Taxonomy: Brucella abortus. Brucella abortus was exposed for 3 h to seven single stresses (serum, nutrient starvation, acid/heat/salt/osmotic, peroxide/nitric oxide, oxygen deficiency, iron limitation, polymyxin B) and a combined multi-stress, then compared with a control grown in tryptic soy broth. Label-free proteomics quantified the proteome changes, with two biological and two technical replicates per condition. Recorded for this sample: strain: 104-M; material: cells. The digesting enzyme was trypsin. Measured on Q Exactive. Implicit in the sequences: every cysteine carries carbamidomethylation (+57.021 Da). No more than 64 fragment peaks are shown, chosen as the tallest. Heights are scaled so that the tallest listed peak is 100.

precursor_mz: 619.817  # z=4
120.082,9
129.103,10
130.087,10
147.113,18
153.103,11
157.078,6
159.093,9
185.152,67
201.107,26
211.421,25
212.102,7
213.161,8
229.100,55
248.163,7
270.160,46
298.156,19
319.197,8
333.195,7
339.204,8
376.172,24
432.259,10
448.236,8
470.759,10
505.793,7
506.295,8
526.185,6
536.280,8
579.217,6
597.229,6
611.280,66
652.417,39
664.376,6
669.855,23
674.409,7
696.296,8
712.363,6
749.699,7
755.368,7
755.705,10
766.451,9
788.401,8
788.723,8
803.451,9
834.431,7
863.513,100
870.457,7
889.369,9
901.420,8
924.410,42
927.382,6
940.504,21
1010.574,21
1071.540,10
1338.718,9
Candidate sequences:
1) IVEDSGHAVTEPGIMHELIEATK - confident, 99%
Modifications: none
Molecular formula: C107H174N28O37S
Matched intensity: 23%
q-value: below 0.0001
From protein: Proline iminopeptidase (pip, Q57F44)
Organism: Brucella abortus
Observed mass: 2475.239 Da
Ion assignments:
  147.113 y1
  248.163 y2
  319.197 y3
  448.236 y4
  674.409 y6
  803.451 y7
  940.504 y8
  470.759 y8^2
  1071.540 y9
  536.280 y9^2
  1338.718 y12
  669.855 y12^2
  834.431 y15^2
  712.363 y20^3
  755.368 y21^3
  788.401 y22^3
  213.161 b2
  129.103 y1-H2O
  130.087 y1-NH3
  755.705 y21^3+i